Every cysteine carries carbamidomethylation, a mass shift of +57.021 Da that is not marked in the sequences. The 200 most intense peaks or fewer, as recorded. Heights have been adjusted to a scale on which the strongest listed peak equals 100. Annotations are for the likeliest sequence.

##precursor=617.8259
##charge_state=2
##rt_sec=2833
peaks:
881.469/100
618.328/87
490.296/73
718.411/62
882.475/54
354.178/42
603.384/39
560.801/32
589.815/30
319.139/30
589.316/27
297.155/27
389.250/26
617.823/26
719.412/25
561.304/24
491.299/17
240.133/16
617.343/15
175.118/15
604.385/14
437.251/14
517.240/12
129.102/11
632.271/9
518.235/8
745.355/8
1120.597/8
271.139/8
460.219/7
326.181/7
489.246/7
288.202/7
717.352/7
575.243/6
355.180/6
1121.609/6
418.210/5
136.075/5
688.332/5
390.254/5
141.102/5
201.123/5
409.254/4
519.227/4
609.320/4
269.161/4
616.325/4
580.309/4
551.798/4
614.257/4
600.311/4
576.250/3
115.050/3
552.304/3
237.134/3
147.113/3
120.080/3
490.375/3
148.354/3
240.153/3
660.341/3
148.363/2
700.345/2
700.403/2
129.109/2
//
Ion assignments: 175.118 y1, 288.202 y2, 389.250 y3, 490.296 y4, 603.384 y5, 718.411 y6, 881.469 y7, 354.178 b2, 517.240 b3, 632.271 b4, 745.355 b5, 700.403 y6-H2O, 614.257 b4-H2O, 326.181 a2, 489.246 a3, 717.352 a5, 609.320 p-NH3^2, 617.823 p^2, 136.075 immonium Y, 355.180 b2 iso1, 390.254 y3 iso1, 491.299 y4 iso1, 604.385 y5 iso1, 719.412 y6 iso1, 882.475 y7 iso1
Match: [-17.0265]-QK[+114.0429]YDITTLR (high, 99%)
Calculated monoisotopic mass: 1233.6354 Da
Precursor mass error: +1.5 ppm
Cleavages seen: 7 of 8
Organism: Mus musculus

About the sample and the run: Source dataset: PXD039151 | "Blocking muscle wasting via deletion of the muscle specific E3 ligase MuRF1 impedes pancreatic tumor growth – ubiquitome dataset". The sample is from Mus musculus. Tibialis anterior muscles pooled per group (3-6 mice), proteins extracted and trypsin digested, diGly (K-ε-GG) peptides enriched with the PTMScan Ubiquitin Remnant Motif kit, LC-MS/MS on Orbitrap Fusion Lumos. Experimental condition: material: tibialis anterior muscle (pooled); extract: diGly (K-ε-GG) ubiquitin remnant peptide enrichment. Proteins were digested with trypsin. The instrument was Orbitrap Fusion Lumos, and the fragmentation method was HCD.